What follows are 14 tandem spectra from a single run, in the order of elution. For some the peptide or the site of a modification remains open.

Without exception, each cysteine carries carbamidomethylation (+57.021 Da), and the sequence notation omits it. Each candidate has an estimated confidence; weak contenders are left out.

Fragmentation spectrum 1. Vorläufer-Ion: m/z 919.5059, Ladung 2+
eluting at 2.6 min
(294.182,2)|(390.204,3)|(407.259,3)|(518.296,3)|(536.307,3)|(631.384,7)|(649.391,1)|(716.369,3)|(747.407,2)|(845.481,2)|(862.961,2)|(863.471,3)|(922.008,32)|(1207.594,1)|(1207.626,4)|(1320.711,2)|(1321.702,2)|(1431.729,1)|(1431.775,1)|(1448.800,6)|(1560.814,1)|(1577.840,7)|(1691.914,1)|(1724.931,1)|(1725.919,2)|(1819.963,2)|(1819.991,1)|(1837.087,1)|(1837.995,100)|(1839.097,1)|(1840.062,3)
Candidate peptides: {"IFEKLDVENTIEIFK": "confident, 99%"}
Mods: none
Formula: C86H136N18O26
Intensity explained: 75%
Cleavages seen: 11 of 14
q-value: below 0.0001
Identified fragments:
* 294.182 = y2
* 390.204 = b3
* 407.259 = y3
* 518.296 = b4
* 536.307 = y4
* 631.384 = b5
* 649.391 = y5
* 716.369 = b12 2+
* 845.481 = b7
* 862.961 = y14 2+
* 1207.626 = y10
* 1320.711 = y11
* 1431.729 = b12
* 1431.775 = y12-NH3
* 1448.800 = y12
* 1560.814 = y13-NH3
* 1577.840 = y13
* 1691.914 = b14
* 1724.931 = y14
* 1837.995 = prec

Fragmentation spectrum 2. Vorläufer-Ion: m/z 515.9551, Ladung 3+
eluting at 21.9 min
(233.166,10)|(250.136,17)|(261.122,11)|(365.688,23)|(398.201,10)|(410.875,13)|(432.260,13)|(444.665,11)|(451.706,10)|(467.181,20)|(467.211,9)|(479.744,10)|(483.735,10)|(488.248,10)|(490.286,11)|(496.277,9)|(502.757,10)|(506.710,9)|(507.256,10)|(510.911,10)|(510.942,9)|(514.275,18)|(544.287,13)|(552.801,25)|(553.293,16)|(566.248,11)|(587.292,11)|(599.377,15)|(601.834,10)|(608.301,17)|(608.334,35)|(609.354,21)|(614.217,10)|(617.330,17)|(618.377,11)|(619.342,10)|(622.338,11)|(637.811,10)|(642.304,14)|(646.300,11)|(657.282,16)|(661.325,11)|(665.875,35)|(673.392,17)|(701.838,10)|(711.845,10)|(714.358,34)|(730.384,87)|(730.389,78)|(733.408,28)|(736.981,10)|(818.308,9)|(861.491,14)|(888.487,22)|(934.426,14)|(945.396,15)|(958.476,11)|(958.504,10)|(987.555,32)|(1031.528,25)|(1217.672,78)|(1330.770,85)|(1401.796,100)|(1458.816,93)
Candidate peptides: {"SGALLNEKDKETLK": "confident, 99%"}
Mods: none
Formula: C66H116N18O24
Intensity explained: 36%
Cleavages seen: 9 of 13
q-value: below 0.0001
Identified fragments:
* 490.286 = y4
* 544.287 = y9-NH3 2+
* 552.801 = y9 2+
* 618.377 = y5
* 665.875 = y11 2+
* 733.408 = y6
* 861.491 = y7
* 1217.672 = y10
* 1330.770 = y11
* 1401.796 = y12
* 1458.816 = y13

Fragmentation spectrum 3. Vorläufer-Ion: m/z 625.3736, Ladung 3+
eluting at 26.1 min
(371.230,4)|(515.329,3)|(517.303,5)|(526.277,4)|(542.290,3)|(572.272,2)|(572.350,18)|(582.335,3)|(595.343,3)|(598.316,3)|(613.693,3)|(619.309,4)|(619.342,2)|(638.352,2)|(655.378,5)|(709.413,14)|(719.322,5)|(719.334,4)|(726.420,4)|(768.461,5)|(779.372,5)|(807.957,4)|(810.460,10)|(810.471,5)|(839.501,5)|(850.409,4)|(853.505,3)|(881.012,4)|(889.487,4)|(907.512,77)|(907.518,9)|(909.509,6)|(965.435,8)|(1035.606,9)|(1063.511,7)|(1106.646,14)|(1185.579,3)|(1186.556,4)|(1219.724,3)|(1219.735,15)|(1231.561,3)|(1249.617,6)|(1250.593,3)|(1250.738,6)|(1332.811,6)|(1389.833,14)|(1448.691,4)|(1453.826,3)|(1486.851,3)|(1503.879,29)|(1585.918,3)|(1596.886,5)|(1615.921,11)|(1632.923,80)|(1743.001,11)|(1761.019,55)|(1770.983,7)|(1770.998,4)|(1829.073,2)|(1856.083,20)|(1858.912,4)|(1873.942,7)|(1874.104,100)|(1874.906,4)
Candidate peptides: {"LKENGLLAKPTHGNIIR": "confident, 99%"}
Mods: none
Formula: C83H144N26O23
Intensity explained: 70%
Cleavages seen: 13 of 16
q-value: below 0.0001
Protein's organism: Chryseobacterium nematophagum
Identified fragments:
* 371.230 = b3
* 515.329 = y4
* 542.290 = b5
* 572.350 = y5
* 638.352 = b6-NH3
* 655.378 = b6
* 709.413 = y6
* 768.461 = b7
* 807.957 = y15-H2O 2+
* 810.460 = y7
* 839.501 = b8
* 881.012 = y16 2+
* 907.512 = y8
* 1035.606 = y9
* 1106.646 = y10
* 1219.724 = y11
* 1332.811 = y12
* 1389.833 = y13
* 1486.851 = y14-NH3
* 1503.879 = y14
* 1632.923 = y15
* 1743.001 = y16-H2O
* 1761.019 = y16
* 1874.104 = prec

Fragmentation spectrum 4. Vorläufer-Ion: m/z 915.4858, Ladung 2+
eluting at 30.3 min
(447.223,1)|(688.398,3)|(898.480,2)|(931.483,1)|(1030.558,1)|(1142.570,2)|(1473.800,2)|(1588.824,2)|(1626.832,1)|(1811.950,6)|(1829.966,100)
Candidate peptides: {"GALDSVEKVQDLKNEGK": "fairly confident, 90%"}
Mods: none
Formula: C77H132N22O29
Intensity explained: 94%
Cleavages seen: 7 of 16
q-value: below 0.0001
Identified fragments:
* 447.223 = y4
* 688.398 = y6
* 931.483 = y8
* 1030.558 = y9
* 1142.570 = b11
* 1473.800 = y13
* 1588.824 = y14
* 1626.832 = b15
* 1829.966 = prec

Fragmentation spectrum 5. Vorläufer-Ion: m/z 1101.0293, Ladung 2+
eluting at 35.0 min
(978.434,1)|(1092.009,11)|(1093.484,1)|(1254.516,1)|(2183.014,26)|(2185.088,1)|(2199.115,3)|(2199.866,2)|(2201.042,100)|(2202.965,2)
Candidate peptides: {"QLGADHVIISTDDSQMEDVK": "tentative, 60%", "something else": "tentative, 40%"}
Identified fragments:
* 978.434 = b18 2+
* 1092.009 = prec-H2O 2+
* 1254.516 = y11
* 2201.042 = prec

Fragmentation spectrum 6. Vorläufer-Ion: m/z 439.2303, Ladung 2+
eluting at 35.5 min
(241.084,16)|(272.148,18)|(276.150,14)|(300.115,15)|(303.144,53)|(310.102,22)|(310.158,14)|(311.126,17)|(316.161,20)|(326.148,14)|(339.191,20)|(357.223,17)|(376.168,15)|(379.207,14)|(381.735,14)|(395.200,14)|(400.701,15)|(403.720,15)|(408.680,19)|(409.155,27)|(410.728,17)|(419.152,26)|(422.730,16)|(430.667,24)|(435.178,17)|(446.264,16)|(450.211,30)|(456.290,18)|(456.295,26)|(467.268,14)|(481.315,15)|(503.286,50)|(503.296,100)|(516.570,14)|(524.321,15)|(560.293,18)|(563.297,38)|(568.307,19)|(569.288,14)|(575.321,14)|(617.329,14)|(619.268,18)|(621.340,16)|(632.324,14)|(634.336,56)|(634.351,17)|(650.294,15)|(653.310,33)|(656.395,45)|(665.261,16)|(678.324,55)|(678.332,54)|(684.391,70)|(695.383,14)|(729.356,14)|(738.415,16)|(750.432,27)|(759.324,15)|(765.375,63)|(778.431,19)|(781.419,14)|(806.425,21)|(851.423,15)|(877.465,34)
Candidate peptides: {"AKDIFHF": "confident, 99%"}
Mods: none
Formula: C43H60N10O10
Intensity explained: 15%
Cleavages seen: 5 of 6
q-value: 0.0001
Identified fragments:
* 303.144 = y2
* 395.200 = y6-NH3 2+
* 403.720 = y6 2+
* 450.211 = y3
* 563.297 = y4
* 575.321 = b5
* 678.324 = y5
* 806.425 = y6

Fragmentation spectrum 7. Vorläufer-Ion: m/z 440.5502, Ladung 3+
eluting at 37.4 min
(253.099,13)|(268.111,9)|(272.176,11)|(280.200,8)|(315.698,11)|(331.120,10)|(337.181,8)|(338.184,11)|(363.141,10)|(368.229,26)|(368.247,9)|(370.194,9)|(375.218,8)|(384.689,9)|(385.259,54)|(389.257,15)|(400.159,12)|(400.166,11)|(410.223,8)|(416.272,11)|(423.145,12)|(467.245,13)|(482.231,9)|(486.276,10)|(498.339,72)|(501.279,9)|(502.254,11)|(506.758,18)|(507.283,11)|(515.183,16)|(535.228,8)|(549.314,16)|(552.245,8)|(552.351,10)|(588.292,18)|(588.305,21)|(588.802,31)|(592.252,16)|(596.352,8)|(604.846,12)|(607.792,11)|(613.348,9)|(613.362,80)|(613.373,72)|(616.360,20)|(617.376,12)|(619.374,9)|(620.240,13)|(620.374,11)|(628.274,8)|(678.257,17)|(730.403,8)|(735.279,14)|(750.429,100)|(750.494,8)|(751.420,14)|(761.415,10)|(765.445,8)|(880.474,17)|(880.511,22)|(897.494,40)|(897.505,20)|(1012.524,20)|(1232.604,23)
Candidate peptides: {"SGYDFHDIPLR": "confident, 99%"}
Mods: none
Formula: C60H86N16O18
Intensity explained: 44%
Cleavages seen: 8 of 10
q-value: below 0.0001
Identified fragments:
* 368.229 = y3-NH3
* 385.259 = y3
* 400.159 = internal-DFH
* 423.145 = b4
* 498.339 = y4
* 506.758 = y8 2+
* 588.292 = y9 2+
* 596.352 = y5-NH3
* 607.792 = y10-H2O 2+
* 613.362 = y5
* 750.429 = y6
* 880.474 = y7-NH3
* 897.494 = y7
* 1012.524 = y8
* 1232.604 = y10

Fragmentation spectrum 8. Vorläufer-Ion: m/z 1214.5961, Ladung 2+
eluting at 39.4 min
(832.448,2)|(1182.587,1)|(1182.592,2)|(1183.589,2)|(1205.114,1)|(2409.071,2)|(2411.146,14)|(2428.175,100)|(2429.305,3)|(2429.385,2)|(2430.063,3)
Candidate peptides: {"QEFVAVNDTFGESATPAELM[Oxidation]KK": "tentative, 60%", "something else": "tentative, 40%"}
Identified fragments:
* 832.448 = y7
* 1182.592 = prec-CH4SO 2+
* 2428.175 = prec

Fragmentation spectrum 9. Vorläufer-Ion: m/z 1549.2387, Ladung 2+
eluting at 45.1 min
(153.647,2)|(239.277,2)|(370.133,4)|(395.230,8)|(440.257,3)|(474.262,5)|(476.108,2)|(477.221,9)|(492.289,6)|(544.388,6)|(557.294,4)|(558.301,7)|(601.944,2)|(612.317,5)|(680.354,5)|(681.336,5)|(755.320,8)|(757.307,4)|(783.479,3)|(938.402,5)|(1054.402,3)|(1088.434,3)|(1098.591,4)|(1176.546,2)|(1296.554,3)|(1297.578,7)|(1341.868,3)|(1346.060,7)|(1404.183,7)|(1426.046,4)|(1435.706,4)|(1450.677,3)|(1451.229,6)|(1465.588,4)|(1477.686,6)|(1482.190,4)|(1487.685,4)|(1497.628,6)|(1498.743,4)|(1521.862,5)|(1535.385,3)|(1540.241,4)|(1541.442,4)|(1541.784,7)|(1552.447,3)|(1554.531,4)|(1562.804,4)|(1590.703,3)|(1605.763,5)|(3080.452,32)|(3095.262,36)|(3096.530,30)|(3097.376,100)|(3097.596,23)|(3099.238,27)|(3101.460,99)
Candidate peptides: {"AEKDLALINESFINDQNNGTDDTSPTFK": "tentative, 60%", "something else": "tentative, 40%"}
Identified fragments:
* 395.230 = y3
* 474.262 = y4-H2O
* 492.289 = y4
* 557.294 = b5
* 680.354 = y6
* 1296.554 = y12
* 1540.241 = prec-H2O 2+
* 1541.784 = b14-NH3

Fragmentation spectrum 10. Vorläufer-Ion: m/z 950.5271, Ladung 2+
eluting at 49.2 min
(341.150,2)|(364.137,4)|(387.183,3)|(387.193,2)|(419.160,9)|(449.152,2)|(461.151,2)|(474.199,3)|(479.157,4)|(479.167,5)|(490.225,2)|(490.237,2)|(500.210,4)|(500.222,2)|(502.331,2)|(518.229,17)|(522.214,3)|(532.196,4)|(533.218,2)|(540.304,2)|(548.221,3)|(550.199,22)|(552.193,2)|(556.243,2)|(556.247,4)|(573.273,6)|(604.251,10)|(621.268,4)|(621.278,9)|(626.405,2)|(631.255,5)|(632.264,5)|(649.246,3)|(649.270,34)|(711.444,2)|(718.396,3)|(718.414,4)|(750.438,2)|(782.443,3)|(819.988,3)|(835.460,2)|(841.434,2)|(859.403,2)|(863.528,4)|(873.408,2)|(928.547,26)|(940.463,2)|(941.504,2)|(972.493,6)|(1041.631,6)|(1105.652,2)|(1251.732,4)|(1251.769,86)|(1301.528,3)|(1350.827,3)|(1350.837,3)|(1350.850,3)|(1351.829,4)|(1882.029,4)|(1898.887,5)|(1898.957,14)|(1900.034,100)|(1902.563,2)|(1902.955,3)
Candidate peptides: {"MMTDAVPLLPISEINKK": "confident, 99%"}
Mods: none
Formula: C84H146N20O25S2
Intensity explained: 69%
Cleavages seen: 8 of 16
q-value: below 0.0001
Protein's organism: Chryseobacterium nematophagum
Identified fragments:
* 364.137 = b3
* 419.160 = internal-MTDA
* 461.151 = b4-H2O
* 479.167 = b4
* 502.331 = y4
* 532.196 = b5-H2O
* 540.304 = internal-PISEI
* 550.199 = b5
* 621.278 = a6
* 631.255 = b6-H2O
* 649.270 = b6
* 711.444 = y13 2+
* 718.414 = y6
* 859.403 = b8
* 928.547 = y8
* 941.504 = prec-H2O 2+
* 972.493 = b9
* 1041.631 = y9
* 1251.769 = y11
* 1350.837 = y12
* 1351.829 = y12 13C
* 1900.034 = prec

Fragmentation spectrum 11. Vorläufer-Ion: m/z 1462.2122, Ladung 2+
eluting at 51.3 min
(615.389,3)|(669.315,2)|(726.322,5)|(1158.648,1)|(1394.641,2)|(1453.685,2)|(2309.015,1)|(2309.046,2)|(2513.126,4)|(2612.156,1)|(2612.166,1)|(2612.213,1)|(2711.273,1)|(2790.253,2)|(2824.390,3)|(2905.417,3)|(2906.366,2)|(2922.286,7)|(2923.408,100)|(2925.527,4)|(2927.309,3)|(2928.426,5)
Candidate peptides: {"LVVVGFPANNFGGQEPGSNAEIGSFCQK": "fairly confident, 90%"}
Mods: only the fixed ones
Formula: C129H195N35O41S
Intensity explained: 79%
Cleavages seen: 8 of 27
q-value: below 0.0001
Identified fragments:
* 615.389 = b6
* 669.315 = y5
* 726.322 = y6
* 1158.648 = b11
* 1394.641 = y13
* 1453.685 = prec-NH3 2+
* 2309.015 = y22
* 2513.126 = y24
* 2612.166 = y25
* 2711.273 = y26
* 2923.408 = prec

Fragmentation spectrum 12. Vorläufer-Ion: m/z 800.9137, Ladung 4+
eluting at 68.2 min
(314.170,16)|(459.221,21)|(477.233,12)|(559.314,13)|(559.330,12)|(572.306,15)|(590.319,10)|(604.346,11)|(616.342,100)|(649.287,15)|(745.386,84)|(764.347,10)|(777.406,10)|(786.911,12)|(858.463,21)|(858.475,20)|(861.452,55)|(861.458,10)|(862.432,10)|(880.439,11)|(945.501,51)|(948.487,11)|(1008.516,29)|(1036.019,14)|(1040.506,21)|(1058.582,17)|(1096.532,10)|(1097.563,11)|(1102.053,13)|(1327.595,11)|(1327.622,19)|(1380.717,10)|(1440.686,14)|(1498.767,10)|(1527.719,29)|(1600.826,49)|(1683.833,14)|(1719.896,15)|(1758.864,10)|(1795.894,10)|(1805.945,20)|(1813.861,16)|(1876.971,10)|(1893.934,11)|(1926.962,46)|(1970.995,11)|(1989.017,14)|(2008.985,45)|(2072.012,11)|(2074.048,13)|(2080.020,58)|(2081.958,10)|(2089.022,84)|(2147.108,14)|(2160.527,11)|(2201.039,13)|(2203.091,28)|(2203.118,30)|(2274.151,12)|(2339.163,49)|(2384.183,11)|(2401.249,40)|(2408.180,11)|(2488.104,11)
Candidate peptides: {"DKYNQLVFLADSSFTIHMTQEKFPNVK": "fairly confident, 90%"}
Mods: none
Formula: C146H222N36O43S
Intensity explained: 19%
Cleavages seen: 9 of 26
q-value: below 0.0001
Protein's organism: Chryseobacterium nematophagum
Identified fragments:
* 604.346 = y5
* 649.287 = b5
* 786.911 = y13 2+
* 861.452 = b7
* 1008.516 = b8
* 1040.506 = y18 2+
* 1719.896 = y14
* 1893.934 = y16
* 2008.985 = y17
* 2080.020 = y18
Likely also present: EAIYLEEGHMATISLEGGVDIR, charge 3, m/z 801.73; its peaks: b3 314.170, b4 477.233, b5 590.319, y6 616.342, y7 745.386, y8 858.463, y9 945.501, y10 1058.582, y14 1498.767, y18 1926.962, y20 2203.118, y21 2274.151

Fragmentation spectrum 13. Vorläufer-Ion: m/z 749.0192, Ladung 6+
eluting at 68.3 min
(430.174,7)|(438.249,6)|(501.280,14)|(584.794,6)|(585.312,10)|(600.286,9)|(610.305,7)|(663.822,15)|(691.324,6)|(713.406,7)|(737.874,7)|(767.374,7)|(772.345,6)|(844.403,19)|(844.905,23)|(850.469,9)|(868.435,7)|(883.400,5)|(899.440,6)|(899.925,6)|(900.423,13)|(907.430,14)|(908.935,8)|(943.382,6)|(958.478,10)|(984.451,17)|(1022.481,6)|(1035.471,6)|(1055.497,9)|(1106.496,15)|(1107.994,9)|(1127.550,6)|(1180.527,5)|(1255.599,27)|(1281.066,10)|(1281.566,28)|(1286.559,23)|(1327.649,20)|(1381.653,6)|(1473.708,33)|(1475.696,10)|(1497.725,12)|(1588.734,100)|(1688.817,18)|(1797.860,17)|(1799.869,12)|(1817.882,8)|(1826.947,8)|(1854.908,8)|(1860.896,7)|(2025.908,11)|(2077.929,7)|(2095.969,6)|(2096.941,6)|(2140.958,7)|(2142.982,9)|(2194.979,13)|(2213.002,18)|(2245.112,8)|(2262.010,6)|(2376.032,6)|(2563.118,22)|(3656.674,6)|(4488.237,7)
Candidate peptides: {"ANNALFHSDTVQTMAHMNLDFSDIQVDFASCSAHKFHGPK": "fairly confident, 90%"}
Mods: only the fixed ones
Formula: C195H290N56O61S3
Intensity explained: 50%
Cleavages seen: 14 of 39
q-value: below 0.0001
Protein's organism: Chryseobacterium nematophagum
Identified fragments:
* 438.249 = y4
* 584.794 = y10 2+
* 585.312 = y5
* 663.822 = y12 2+
* 691.324 = b13-H2O 2+
* 713.406 = y6
* 844.403 = y15 2+
* 844.905 = y15 2+ 13C
* 850.469 = y7
* 899.440 = y16-H2O 2+
* 899.925 = y16-NH3 2+
* 900.423 = y16-NH3 2+ 13C
* 1022.481 = y18 2+
* 1106.496 = b20 2+
* 1255.599 = y11
* 1281.066 = b23 2+
* 1281.566 = b12-NH3
* 1381.653 = b13-H2O
* 1473.708 = y13
* 1588.734 = y14
* 1797.860 = y16-H2O
* 2096.941 = b19
* 2194.979 = b20-NH3
* 2376.032 = y21-NH3

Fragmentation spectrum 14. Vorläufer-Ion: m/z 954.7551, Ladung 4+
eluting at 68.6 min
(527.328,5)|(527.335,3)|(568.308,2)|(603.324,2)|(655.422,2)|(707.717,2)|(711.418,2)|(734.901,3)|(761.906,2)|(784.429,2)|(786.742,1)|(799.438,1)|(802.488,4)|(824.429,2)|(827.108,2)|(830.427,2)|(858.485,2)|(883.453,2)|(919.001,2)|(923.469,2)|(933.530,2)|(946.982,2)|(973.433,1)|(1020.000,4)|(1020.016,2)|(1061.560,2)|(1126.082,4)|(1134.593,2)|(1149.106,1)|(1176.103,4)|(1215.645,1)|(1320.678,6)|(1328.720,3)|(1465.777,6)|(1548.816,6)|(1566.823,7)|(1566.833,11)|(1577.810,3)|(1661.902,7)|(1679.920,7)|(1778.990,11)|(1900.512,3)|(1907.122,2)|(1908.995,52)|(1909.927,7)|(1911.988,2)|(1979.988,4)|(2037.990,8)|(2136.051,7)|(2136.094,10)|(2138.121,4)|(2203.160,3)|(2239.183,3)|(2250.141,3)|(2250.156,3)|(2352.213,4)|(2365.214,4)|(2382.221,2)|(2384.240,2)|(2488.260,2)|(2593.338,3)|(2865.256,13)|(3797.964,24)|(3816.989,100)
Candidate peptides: {"NRDVILFIDELHTIVGAGSSTGSLDASNMFKPALAR": "confident, 99%"}
Mods: none
Formula: C167H271N47O53S
Intensity explained: 29%
Cleavages seen: 19 of 35
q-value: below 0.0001
Protein's organism: Chryseobacterium nematophagum
Identified fragments:
* 527.328 = y5
* 603.324 = y11 2+
* 655.422 = y6
* 711.418 = b6
* 802.488 = y7
* 858.485 = b7
* 883.453 = y17 2+
* 933.530 = y8
* 1134.593 = y10
* 1176.103 = y24 2+
* 1215.645 = b10
* 1320.678 = y12
* 1328.720 = b11
* 1465.777 = b12
* 1548.816 = b13-H2O
* 1566.823 = b13
* 1577.810 = y15
* 1661.902 = b14-H2O
* 1679.920 = b14
* 1778.990 = b15
* 1909.927 = y19
* 2037.990 = y21
* 2138.121 = b20
* 2239.183 = b21
* 2250.156 = y23
* 2365.214 = b23-H2O
* 2488.260 = y25
* 2593.338 = b25-H2O

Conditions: The sample was obtained from Chryseobacterium nematophagum. Sample details: material: culture supernatant (secreted proteins); time: overnight culture; extract: TCA precipitation. The protease used was trypsin. Instrument for these spectra: timsTOF HT.